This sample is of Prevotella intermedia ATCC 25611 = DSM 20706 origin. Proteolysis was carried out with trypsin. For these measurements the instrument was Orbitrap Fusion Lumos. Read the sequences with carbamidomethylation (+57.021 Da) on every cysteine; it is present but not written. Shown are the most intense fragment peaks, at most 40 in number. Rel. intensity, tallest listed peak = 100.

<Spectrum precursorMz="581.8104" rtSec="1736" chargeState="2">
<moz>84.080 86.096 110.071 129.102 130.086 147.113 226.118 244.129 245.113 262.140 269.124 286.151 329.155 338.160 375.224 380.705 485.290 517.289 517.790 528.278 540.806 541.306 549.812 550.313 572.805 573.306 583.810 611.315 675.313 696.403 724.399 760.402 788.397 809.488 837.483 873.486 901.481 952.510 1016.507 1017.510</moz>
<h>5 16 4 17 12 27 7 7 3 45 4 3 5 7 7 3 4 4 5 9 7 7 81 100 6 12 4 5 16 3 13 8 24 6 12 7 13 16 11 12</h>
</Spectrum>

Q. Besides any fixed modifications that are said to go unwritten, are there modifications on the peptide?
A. Affirmative: oxidation on M5.

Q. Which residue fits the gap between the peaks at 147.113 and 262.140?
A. The gap amounts to 115.027; the matching residue is aspartate (D) at residue mass 115.027.

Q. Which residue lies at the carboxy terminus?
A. Residue: lysine (K).

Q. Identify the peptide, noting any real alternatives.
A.
1) ERIEM[+15.9949]LIDK 99%

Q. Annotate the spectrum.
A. 84.080 (immonium K-NH3), 86.096 (immonium L/I), 129.102 (y1-H2O), 130.086 (y1-NH3), 147.113 (y1), 244.129 (y2-H2O), 245.113 (y2-NH3), 262.140 (y2), 269.124 (b2-NH3), 286.151 (b2), 329.155 (b5-H2O++), 338.160 (b5++), 375.224 (y3), 485.290 (y8-CH4SO++), 517.289 (y8++), 517.790 (y8++ iso1), 528.278 (b4), 549.812 (prec-CH4SO++), 550.313 (prec-CH4SO++ iso1), 572.805 (prec-H2O++), 611.315 (b5-CH4SO), 675.313 (b5), 724.399 (b6-CH4SO), 760.402 (a6), 788.397 (b6), 837.483 (b7-CH4SO), 873.486 (a7), 901.481 (b7), 952.510 (b8-CH4SO), 1016.507 (b8), 1017.510 (b8 iso1)

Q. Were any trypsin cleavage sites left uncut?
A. Total missed: 1 (after R2).